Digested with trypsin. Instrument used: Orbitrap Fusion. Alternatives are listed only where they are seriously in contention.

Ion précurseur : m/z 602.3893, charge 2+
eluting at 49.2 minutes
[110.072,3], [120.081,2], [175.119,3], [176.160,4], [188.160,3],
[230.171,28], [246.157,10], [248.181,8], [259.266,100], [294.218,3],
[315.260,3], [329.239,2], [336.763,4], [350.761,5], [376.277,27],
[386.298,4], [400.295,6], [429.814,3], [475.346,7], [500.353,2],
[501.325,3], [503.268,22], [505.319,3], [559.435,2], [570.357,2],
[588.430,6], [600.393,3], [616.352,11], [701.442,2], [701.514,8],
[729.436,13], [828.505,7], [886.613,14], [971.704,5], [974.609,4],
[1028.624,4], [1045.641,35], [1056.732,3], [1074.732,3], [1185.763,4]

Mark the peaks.
cleaved tag = 230.171, y(1)+ = 376.277, y(2)+ = 475.346, b(3)+ = 503.268, y(3)+ = 588.430, b(4)+ = 616.352, a(5)+ = 701.442, y(4)+ = 701.514, b(5)+ = 729.436, b(6)+ = 828.505

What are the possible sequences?
1) (tmt)-GTDILVK(tmt) - very strong, 99%

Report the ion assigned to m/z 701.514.
At m/z 701.514 the ion is y(4)+, which denotes the last 4 residues (ILVK), charge 1+.

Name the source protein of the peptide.
Alanine racemase 1 (alr1, P10725), residues 295 to 301.